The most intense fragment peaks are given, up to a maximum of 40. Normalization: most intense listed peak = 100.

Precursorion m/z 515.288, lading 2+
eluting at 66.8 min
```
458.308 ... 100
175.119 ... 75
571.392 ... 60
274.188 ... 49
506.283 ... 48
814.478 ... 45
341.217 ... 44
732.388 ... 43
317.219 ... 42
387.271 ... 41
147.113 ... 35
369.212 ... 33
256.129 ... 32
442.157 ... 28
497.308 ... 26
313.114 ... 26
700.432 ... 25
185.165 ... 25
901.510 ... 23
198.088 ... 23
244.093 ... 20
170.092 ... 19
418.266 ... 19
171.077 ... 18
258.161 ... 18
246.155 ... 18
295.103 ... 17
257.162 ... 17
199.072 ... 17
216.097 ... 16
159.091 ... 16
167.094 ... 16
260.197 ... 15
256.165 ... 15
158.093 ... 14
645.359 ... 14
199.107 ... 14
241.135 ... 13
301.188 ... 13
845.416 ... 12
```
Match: QSNELALVR, probability 99%
Mods: none
Formula: C43H76N14O15
Monoisotopic mass: 1028.5615 Da
Backbone bonds with an ion: 8 of 8
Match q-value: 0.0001
Protein match: Ribosome-binding protein 1 (Rrbp1, F1M853)
Observed mass: 1028.561 Da
Stretches of unproven order: none
Fragment annotation:
158.093,y1-NH3
175.119,y1
198.088,b2-H2O
199.072,b2-NH3
216.097,b2
244.093,internal NE
257.162,y2-NH3
274.188,y2
313.114,b3-NH3
387.271,y3
442.157,b4-NH3
458.308,y4
506.283,prec-H2O(2+)
571.392,y5
700.432,y6
814.478,y7
901.510,y8

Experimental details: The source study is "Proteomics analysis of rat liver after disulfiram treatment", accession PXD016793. The sample comes from Rattus norvegicus. Experimental condition: strain: Sprague-Dawley; material: liver; treatment: disulfiram; dose: 100 mg/kg body weight; medium: standard diet; time: 12 weeks. Proteins were subjected to digestion with trypsin. Note that the data were acquired on Q Exactive with HCD fragmentation.